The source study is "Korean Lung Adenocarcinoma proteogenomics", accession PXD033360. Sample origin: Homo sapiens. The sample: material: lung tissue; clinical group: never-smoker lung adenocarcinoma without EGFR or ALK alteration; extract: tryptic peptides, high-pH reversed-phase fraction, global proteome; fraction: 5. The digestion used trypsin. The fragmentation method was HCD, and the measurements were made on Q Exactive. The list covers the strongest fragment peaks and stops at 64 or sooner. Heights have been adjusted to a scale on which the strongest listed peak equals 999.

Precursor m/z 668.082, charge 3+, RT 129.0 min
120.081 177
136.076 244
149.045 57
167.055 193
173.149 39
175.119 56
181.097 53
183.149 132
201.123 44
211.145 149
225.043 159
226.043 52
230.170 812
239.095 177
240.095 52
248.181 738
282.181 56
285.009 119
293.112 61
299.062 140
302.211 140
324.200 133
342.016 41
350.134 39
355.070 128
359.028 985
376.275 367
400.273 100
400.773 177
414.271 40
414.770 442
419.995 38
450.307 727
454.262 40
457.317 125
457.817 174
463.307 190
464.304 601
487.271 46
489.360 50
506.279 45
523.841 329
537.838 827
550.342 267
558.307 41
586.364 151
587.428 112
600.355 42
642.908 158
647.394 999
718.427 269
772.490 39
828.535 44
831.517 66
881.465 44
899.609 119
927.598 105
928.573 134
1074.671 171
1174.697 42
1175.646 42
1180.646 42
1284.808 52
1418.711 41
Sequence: (tmt)-K(tmt)GPSVFPLAPSSK(tmt)
Posterior probability: 0.99
Molecular formula: C85[13C]12H159N18[15N]3O23
Share of listed intensity explained: 54%
Bond coverage: 10 of 12
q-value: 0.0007
Observed mass: 2001.224 Da
Order taken from the database: G2-S4
Peak assignments: y(4) 647.394 | b(6) 2+ 537.838 | tag ion 230.170 | b(5) 2+ 464.304 | b(4) 2+ 414.770 | y(1) 376.275 | y(5) 718.427 | y(3) 550.342 | y(2) 463.307 | F immonium 120.081 | b(6) 1074.671 | b(8) 2+ 642.908 | b(7) 2+ 586.364 | int. PL 211.145 | y(7) 928.573 | y(4) 2+ 324.200 | int. PL-CO 183.149 | a(5) 899.609 | b(1) 587.428 | b(5) 927.598 | y(6) 831.517 | int. PLA 282.181 | b(8) 1284.808 | b(4) 828.535 | y(9) 1174.697